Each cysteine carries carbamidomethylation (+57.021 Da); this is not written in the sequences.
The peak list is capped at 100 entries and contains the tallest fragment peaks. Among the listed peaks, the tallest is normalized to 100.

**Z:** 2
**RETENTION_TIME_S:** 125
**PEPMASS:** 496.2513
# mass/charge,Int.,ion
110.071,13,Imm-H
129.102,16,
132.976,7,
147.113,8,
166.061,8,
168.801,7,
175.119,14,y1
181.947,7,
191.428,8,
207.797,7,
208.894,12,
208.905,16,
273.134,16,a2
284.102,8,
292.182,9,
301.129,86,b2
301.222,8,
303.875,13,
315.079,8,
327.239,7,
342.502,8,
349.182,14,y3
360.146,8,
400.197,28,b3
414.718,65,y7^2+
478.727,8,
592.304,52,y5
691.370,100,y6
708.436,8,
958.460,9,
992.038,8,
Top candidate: YHVKDSSR 98%
Elemental formula: C42H66N14O14
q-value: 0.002
Protein: Eukaryotic translation initiation factor 3 subunit D (EIF3D, O15371)
Residues: 455-462
Species: Homo sapiens
Neutral mass: 990.488 Da
Stretches of unproven order: K4-D5

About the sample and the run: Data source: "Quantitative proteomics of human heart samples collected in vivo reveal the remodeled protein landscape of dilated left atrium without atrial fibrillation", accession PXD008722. Material from Homo sapiens was analysed. Sample details: material: right atrium biopsy; clinical group: mitral valve regurgitation; fraction: 8. The digestion used trypsin. Peptides were fragmented with HCD and the spectra were recorded on Q Exactive.